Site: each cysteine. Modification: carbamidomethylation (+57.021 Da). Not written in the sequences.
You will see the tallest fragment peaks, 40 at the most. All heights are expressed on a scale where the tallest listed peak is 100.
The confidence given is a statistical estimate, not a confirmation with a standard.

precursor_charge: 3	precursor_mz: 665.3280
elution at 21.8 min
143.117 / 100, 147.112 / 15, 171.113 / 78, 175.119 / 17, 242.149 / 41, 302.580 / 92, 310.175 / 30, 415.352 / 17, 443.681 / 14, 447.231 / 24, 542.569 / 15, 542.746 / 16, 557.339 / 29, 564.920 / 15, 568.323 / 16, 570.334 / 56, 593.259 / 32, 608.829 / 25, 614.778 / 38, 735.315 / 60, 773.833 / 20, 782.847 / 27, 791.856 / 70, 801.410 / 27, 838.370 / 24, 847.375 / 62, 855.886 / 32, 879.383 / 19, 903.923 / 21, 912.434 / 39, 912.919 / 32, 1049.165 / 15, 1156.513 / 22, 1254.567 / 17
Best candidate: AVLQLTNCSKETSDHYK
Estimated confidence: 0.99
Mods: only the fixed ones
Chemical formula: C84H136N24O30S
Calculated mass: 1992.9575 Da
Precursor mass error: +2.3 ppm
Share of listed intensity explained: 53%
Bond coverage: 8 of 16
Taxon: Aspergillus brasiliensis
Order taken from the database: A1-V2, T6-K10, E11-D14
What each peak is:
  147.112 y1 +K
  310.175 y2 +Y
  447.231 y3 +H
  879.383 y7
  735.315 y12^2
  791.856 y13^2 +L
  855.886 y14^2 +Q
  912.434 y15^2 +L
  171.113 b2 +AV
  782.847 y13-H2O^2
  847.375 y14-NH3^2
  903.923 y15-NH3^2
  143.117 a2
  242.149 internal-LQ

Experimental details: The sample is from Aspergillus brasiliensis CBS 101740. The sample: strain: CBS 101740; material: conidia; treatment: untreated control; dose: 0 J/cm2. The proteins had been digested by trypsin. Acquisition instrument: Q Exactive HF.